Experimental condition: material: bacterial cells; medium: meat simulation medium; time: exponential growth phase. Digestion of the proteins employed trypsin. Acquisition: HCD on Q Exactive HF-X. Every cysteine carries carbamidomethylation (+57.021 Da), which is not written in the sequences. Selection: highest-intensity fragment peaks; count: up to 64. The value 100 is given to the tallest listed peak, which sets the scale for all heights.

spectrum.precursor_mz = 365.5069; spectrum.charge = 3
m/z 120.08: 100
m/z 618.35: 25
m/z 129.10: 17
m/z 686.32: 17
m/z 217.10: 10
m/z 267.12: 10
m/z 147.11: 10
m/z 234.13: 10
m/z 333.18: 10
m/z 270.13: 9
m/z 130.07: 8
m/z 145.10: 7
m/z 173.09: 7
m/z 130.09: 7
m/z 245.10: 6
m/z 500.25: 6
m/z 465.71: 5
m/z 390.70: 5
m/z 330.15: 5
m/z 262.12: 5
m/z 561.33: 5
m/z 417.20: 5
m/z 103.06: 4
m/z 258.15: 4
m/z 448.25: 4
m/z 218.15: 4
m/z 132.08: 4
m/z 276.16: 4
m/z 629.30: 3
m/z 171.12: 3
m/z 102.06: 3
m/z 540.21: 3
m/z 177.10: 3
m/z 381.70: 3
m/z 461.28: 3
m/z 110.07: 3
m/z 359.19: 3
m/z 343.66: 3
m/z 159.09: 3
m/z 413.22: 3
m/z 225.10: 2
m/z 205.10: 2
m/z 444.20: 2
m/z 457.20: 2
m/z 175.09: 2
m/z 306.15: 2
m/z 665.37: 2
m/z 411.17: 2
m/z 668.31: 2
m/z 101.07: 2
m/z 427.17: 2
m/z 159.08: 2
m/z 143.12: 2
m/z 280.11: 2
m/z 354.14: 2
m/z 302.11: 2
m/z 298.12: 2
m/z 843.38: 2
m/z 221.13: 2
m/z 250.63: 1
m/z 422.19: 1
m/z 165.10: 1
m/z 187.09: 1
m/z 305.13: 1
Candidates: {"FNFGESHEK": "secure"}
Elemental formula: C49H67N13O16
Monoisotopic mass: 1093.4829 Da
Error: +14.6 ppm
Matched intensity: 58%
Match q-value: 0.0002
Protein: UPF0297 protein RAK27_16530 (RAK27_16530, A0AAW9K6B0)
Organism: Carnobacterium maltaromaticum
Neutral mass: 1093.499 Da
Assignments: 147.11 = y(1) | 276.16 = y(2) | 413.22 = y(3) | 500.25 = y(4) | 250.63 = y(4)++ | 629.30 = y(5) | 686.32 = y(6) | 343.66 = y(6)++ | 417.20 = y(7)++ | 262.12 = b(2) | 129.10 = y(1)-H2O | 130.09 = y(1)-NH3 | 258.15 = y(2)-H2O | 306.15 = y(5)-H2O++ | 668.31 = y(6)-H2O | 465.71 = y(8)-NH3++ | 245.10 = b(2)-NH3 | 234.13 = a(2) | 177.10 = internal FG-CO | 205.10 = internal FG | 225.10 = internal SH | 411.17 = internal GESH | 102.06 = imm. E | 110.07 = imm. H | 120.08 = imm. F